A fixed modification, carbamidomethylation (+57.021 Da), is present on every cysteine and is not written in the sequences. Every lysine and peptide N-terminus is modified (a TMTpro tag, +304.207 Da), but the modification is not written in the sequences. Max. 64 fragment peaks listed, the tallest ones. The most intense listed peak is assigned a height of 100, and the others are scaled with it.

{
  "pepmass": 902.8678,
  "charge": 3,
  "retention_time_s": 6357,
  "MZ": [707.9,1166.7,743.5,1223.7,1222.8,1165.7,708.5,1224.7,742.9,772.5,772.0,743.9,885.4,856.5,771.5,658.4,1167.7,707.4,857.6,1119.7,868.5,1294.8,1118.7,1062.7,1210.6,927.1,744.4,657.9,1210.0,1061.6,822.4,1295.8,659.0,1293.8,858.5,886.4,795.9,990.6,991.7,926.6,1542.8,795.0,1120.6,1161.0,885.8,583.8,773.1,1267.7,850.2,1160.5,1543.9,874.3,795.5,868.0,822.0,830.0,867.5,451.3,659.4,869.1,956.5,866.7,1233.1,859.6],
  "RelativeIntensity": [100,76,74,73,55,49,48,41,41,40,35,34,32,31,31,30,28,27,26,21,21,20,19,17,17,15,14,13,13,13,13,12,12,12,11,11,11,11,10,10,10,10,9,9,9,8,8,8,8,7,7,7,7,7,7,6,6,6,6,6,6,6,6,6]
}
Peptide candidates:
  ALIGPYAAGPVVAGPIVPDLLAATR (fairly confident)
Modified residues: only the fixed ones; Monoisotopic mass: 2705.5805 Da; Precursor error: +0.4 ppm; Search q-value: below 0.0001; Source protein: Regulator of polyketide synthase expression (KY5_2464, A0A291Q7A4); Organism: Streptomyces formicae; Order not fixed by the main ion series: A1-A7, P10-V12, P15-V17, P18-R25
Annotation: y8 856.5 | y11 1165.7 | y12 1222.8 | y13 1293.8 | y16++ 795.0 | b7 990.6 | b8 1061.6 | b9 1118.7 | b12++ 707.9 | b13++ 742.9 | b14++ 771.5 | y18-H2O++ 850.2 | b16-H2O++ 867.5

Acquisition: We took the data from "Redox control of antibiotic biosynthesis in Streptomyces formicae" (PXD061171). The material is from Streptomyces formicae. The sample: material: whole-cell biomass; medium: SFM agar; time: 5 days growth. Digest: trypsin. Instrument = Orbitrap Eclipse; fragmentation = CID. Fragment tolerance: 0.5 m/z.